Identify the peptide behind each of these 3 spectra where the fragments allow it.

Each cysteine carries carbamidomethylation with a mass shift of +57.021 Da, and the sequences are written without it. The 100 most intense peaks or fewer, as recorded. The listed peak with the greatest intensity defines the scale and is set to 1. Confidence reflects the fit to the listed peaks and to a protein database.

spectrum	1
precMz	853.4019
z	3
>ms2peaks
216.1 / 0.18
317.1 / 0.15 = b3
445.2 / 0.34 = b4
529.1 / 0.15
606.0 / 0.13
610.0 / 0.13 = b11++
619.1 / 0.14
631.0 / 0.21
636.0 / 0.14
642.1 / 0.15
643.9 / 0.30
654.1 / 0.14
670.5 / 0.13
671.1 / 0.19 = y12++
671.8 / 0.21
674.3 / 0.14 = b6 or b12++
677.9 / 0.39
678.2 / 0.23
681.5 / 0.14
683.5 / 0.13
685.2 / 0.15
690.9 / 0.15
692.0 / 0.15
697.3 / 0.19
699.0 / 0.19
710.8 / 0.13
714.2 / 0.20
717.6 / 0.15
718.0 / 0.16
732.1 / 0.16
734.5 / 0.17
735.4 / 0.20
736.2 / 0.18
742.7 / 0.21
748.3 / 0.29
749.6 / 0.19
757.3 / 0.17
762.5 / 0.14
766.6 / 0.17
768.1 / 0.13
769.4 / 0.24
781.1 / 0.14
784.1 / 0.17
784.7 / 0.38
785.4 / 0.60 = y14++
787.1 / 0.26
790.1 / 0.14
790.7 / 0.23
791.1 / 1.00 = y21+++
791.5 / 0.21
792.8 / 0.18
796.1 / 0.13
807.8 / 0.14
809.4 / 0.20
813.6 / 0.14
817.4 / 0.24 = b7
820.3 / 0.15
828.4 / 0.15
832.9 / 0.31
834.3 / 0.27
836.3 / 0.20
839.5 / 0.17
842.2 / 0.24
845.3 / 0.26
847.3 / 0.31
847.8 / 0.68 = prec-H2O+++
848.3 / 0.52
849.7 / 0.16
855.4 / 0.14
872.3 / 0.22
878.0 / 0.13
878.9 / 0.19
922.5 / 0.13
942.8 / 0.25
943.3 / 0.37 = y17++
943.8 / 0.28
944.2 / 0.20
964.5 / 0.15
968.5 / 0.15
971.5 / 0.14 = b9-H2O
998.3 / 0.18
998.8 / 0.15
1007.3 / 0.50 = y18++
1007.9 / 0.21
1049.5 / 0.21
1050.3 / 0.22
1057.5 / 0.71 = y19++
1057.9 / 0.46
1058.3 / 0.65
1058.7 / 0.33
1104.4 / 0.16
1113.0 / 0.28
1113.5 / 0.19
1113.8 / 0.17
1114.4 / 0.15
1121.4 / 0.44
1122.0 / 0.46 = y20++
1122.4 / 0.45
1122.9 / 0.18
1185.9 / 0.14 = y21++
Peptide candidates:
* TSKQTQE(+14.02)ATNDQNRGTETHGQGR [very low]
* TSKQTQEATNDQNRGTE(+14.02)THGQGR [very low]
* TSKQTQEATNDQNR(+14.02)GTETHGQGR [very low]
Same sequence; the site is what is uncertain.

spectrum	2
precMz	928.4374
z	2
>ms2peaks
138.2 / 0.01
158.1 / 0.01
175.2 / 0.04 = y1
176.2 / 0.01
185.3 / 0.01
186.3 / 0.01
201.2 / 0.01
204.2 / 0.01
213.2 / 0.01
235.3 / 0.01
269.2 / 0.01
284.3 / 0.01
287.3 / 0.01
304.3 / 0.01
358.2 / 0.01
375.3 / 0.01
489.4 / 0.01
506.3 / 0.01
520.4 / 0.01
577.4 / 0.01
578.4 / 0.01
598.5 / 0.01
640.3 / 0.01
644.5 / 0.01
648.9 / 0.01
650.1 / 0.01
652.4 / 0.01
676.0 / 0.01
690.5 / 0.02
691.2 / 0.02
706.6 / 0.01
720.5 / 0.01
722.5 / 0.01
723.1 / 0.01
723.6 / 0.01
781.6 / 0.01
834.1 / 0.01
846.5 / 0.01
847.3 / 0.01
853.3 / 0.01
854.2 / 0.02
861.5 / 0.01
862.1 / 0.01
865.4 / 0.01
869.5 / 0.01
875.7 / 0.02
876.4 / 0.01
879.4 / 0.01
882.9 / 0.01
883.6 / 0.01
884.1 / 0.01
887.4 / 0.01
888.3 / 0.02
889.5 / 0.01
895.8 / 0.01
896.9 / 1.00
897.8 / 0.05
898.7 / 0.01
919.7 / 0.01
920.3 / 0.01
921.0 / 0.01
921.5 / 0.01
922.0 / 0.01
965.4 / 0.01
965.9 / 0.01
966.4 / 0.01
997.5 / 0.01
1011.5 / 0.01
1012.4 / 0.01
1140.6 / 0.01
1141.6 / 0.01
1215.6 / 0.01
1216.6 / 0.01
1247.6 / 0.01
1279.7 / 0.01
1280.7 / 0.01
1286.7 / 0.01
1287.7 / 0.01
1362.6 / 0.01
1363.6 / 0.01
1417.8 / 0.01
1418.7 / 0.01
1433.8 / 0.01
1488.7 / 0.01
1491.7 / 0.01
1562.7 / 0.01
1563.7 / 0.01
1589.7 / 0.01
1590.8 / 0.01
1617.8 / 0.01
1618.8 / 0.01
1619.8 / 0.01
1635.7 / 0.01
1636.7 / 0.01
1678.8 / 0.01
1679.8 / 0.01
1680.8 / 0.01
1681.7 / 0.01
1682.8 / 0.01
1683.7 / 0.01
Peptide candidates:
* VLAEM(+15.99)REQYE(+14.02)AMAER [very low]
* VLAE(+14.02)M(+15.99)REQYEAMAER [very low]
* VLAEM(+15.99)RE(+14.02)QYEAMAER [very low]
* VLAEM(+15.99)R(+14.02)EQYEAMAER [very low]
Same sequence; the site is what is uncertain.

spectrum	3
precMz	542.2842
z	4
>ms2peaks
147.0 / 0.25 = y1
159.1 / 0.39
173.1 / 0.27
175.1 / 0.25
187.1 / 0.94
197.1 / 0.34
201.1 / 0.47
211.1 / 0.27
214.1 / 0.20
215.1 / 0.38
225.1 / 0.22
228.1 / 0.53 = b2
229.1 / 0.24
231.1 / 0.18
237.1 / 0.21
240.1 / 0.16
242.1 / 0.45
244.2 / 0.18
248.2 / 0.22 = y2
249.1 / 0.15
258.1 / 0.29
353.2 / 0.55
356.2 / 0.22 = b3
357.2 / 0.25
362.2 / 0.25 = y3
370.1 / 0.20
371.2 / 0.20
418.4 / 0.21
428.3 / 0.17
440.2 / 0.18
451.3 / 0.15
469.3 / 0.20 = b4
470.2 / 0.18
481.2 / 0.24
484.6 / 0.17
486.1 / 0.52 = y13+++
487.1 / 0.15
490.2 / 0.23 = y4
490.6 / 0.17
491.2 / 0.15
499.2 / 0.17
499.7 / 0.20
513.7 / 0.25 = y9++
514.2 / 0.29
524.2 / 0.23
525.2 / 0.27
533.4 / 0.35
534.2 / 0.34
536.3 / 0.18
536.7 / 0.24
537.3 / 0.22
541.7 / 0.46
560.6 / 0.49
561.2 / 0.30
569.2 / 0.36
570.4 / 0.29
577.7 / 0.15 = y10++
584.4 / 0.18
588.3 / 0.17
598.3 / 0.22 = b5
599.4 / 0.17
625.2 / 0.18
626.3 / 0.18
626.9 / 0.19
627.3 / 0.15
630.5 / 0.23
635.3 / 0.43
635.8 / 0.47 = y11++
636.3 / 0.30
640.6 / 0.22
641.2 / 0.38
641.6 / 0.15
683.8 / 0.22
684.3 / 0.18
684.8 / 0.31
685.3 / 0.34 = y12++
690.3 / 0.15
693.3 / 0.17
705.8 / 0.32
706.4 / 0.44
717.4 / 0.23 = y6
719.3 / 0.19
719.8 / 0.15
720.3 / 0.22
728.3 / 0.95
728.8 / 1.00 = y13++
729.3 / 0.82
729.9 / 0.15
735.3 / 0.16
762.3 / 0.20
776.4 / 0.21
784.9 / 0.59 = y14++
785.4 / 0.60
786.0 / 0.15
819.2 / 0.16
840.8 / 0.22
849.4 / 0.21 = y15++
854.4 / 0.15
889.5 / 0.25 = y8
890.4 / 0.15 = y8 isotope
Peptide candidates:
* VQQLQ(+0.98)ISVDQHGDNLKNTK [low]
* VQQ(+0.98)LQISVDQHGDNLKNTK [very low]
* VQQLQISVDQ(+0.98)HGDNLKNTK [very low]
Same sequence; the site is what is uncertain.
Protein: Keratin, type II cytoskeletal 4 (KRT4, P19013); Species: Homo sapiens

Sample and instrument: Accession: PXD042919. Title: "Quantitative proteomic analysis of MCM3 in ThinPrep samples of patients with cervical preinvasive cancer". Origin (species): Homo sapiens. Pilot clinical proteomics study testing whether proteins measured in residual ThinPrep cervical cytology samples (notably MCM3 and EVPL) can discriminate women with no lesion (NILM), ASC-US and low-grade lesion or worse (≥LSIL). These runs are the label-free DDA shotgun analyses of individual patient ThinPrep samples, measured in monthly batches on two Orbitrap instruments; targeted PRM was used for quantification. Digestion enzyme: trypsin. Fragment masses are of low resolution, good to about 0.5 m/z.